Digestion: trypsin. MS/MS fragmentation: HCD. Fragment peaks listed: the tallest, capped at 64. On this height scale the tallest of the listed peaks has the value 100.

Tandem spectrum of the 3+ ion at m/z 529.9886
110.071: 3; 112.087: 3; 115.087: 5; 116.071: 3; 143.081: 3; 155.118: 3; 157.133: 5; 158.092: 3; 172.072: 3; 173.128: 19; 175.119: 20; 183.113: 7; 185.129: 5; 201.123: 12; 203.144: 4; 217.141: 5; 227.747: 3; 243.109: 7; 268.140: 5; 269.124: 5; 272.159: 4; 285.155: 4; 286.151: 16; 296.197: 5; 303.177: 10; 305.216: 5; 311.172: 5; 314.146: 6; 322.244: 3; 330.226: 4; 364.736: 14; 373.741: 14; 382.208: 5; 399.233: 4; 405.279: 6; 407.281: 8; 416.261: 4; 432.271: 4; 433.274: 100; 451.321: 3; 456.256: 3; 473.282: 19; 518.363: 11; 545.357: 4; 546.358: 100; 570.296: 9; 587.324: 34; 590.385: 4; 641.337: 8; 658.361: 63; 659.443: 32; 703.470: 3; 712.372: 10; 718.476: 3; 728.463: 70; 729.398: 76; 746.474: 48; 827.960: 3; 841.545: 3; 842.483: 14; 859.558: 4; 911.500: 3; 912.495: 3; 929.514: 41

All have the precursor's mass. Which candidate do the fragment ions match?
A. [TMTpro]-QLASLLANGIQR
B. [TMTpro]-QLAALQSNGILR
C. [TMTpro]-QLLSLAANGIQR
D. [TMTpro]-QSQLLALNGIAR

Answer: C, [TMTpro]-QLLSLAANGIQR. Series b and y, matched ions: 8 for A, 3 for B, 14 for C and 3 for D.

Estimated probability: 0.99
Ion assignments:
  112.087 imm R-NH3
  115.087 int(AA-CO)
  143.081 int(AA)
  157.133 int(LA-CO)
  158.092 y1-NH3
  172.072 int(NG)
  173.128 int(LS-CO)
  175.119 y1
  183.113 int(LS-H2O)
  185.129 int(LA)
  201.123 int(LS)
  243.109 int(ANG)
  272.159 int(SLA)
  285.155 int(NGI)
  286.151 y2-NH3
  303.177 y2
  305.216 intact tag
  314.146 int(AANG)
  399.233 y3-NH3
  405.279 a1
  416.261 y3
  433.274 b1
  456.256 y4-NH3
  473.282 y4
  518.363 a2
  546.358 b2
  570.296 y5-NH3
  587.324 y5
  641.337 y6-NH3
  658.361 y6
  659.443 b3
  712.372 y7-NH3
  718.476 a4
  728.463 b4-H2O
  729.398 y7
  746.474 b4
  841.545 b5-H2O
  842.483 y8
  859.558 b5
  911.500 y9-H2O
  912.495 y9-NH3
  929.514 y9